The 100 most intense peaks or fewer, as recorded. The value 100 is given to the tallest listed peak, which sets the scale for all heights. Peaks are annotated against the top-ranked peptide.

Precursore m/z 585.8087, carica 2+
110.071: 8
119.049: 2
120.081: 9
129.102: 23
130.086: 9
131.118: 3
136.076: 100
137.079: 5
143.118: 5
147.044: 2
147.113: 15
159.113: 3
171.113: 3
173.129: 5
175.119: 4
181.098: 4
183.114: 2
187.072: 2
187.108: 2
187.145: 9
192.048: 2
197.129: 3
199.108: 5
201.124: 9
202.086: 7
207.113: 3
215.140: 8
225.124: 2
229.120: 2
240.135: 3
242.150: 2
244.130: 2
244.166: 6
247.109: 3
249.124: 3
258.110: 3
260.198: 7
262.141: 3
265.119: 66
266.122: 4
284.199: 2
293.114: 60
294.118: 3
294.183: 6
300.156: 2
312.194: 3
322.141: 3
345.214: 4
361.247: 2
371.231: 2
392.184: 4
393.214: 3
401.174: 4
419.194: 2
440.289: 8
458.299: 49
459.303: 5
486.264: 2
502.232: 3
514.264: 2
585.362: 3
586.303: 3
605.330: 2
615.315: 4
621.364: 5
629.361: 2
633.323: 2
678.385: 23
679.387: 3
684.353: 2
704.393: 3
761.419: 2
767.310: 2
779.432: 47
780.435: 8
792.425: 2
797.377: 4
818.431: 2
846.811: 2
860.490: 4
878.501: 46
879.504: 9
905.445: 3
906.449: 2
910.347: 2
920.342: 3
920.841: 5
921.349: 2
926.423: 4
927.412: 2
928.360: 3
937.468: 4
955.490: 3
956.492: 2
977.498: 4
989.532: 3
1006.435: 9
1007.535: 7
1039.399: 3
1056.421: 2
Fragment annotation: 129.102 -> y1-H2O; 130.086 -> y1-NH3; 136.076 -> imm Y; 137.079 -> imm Y 13C; 147.113 -> y1; 171.113 -> internal PT-CO; 173.129 -> internal VT-CO; 181.098 -> internal PT-H2O; 183.114 -> internal VT-H2O; 187.145 -> internal TL-CO; 197.129 -> internal TL-H2O; 199.108 -> internal PT; 201.124 -> internal VT; 215.140 -> internal TL; 229.120 -> internal EV; 260.198 -> y2; 265.119 -> a2; 266.122 -> a2 13C; 293.114 -> b2; 294.118 -> b2 13C; 294.183 -> internal PTL-H2O; 312.194 -> internal PTL; 322.141 -> internal TGY; 361.247 -> y3; 392.184 -> b3; 419.194 -> internal TGYP; 440.289 -> y4-H2O; 458.299 -> y4; 459.303 -> y4 13C; 621.364 -> y5; 678.385 -> y6; 679.387 -> y6 13C; 761.419 -> y7-H2O; 779.432 -> y7; 780.435 -> y7 13C; 860.490 -> y8-H2O; 878.501 -> y8; 879.504 -> y8 13C; 989.532 -> y9-H2O; 1007.535 -> y9
ID: YEVTGYPTLK - confident
Modifications: none
Elemental formula: C55H83N11O17
Calculated monoisotopic mass: 1169.5968 Da
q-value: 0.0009
Measured neutral mass: 1169.603 Da

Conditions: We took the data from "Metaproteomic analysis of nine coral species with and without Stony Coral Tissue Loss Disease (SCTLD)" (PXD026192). Experimental condition: organism: Pseudodiploria clivosa; material: coral nubbin (tissue with skeleton). Enzyme used for proteolysis: trypsin. Which instrument? Orbitrap Fusion Lumos.